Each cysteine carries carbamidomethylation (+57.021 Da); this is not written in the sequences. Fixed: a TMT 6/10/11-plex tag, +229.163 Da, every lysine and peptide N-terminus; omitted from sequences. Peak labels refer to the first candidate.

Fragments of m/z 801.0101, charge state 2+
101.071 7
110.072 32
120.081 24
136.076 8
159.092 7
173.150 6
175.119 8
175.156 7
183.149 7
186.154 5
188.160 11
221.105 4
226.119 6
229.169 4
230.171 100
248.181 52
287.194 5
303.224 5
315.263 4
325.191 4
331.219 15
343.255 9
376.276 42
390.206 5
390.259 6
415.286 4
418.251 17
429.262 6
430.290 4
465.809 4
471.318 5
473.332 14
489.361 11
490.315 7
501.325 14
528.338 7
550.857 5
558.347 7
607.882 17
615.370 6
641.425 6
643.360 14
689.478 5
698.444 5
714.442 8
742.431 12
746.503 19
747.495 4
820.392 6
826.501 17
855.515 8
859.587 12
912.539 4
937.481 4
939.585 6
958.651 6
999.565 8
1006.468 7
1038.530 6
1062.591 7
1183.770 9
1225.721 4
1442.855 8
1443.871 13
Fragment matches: {"y1": 376.28, "y2": 489.36, "y4": 689.48, "y5": 746.50, "y6": 859.59, "y6(2+)": 430.29, "y7": 958.65, "y9": 1183.77, "b1": 331.22, "b2": 418.25, "b4": 643.36, "b5": 742.43, "b6": 855.52, "b7": 912.54, "b8": 999.57, "y7-NH3(2+)": 471.32, "a1": 303.22, "a2": 390.26, "a4": 615.37, "imm(Q)": 101.07, "intact tag": 230.17}
ID: TSPQVLGSILK (0.99)
Mods: only the fixed ones; Elemental formula: C67[13C]8H131N15[15N]2O20; Error: +5.7 ppm; Matched intensity: 44%; Bond coverage: 9 of 10; Source protein: FMR1-interacting protein NUFIP2 (NUFIP2, Q7Z417); Organism: Homo sapiens; Measured neutral mass: 1600.006 Da; Residues whose order the peaks leave open: P3-Q4
Apparently also in the isolation window: QAVLGAGLPISTPCTTINK (3+), giving b3 528.34, b5 698.44, b7 826.50, b8 939.59

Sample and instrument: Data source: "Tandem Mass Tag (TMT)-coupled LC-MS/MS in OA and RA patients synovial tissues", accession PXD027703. The sample originates from Homo sapiens. Experimental condition: run type: fraction series; material: synovial tissue; mixed groups: rheumatoid arthritis pools and osteoarthritis pools; extract: high pH reversed-phase peptide fraction. Proteolysis: trypsin. Acquired on Q Exactive with HCD.